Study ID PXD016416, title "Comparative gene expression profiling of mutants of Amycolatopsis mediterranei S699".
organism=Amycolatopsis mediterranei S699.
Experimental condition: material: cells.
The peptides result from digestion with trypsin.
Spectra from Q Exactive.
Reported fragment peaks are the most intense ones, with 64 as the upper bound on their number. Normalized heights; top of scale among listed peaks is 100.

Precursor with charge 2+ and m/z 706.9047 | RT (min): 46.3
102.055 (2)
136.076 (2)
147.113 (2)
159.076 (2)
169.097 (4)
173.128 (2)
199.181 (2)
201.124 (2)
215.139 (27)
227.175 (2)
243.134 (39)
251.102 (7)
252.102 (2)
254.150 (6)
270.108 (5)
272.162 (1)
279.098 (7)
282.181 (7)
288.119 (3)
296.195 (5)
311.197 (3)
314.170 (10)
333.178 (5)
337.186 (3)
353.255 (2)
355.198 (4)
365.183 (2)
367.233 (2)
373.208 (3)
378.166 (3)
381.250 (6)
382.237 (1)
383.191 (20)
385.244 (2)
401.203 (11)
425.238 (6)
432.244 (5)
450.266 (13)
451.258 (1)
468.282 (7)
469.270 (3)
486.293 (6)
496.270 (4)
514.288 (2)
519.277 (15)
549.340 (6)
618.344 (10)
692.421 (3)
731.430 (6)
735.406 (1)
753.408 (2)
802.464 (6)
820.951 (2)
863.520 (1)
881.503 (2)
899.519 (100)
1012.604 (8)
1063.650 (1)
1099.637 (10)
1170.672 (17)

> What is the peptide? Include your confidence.
LEASLPAIVSVGEK
Estimated confidence: very strong

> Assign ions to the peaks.
mz,ion
102.055,E immonium
147.113,y_1
159.076,int AS
169.097,int PA
173.128,int SL-CO
201.124,int SL
215.139,a_2
243.134,b_2
254.150,int ASL-H2O
270.108,int EAS-H2O
272.162,int ASL
282.181,int LPA
288.119,int EAS
314.170,b_3
333.178,y_3
373.208,a_4
381.250,int PAIV
383.191,b_4-H2O
401.203,b_4
432.244,y_4
450.266,y_9 2+
468.282,int PAIVS
486.293,a_5
514.288,b_5
519.277,y_5
618.344,y_6
731.430,y_7
802.464,y_8
881.503,y_9-H2O
899.519,y_9
1012.604,y_10
1099.637,y_11
1170.672,y_12

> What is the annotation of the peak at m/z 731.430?
Ion: y_7. m/z: 731.430. Corresponds to the last 7 residues (IVSVGEK), charge 1+.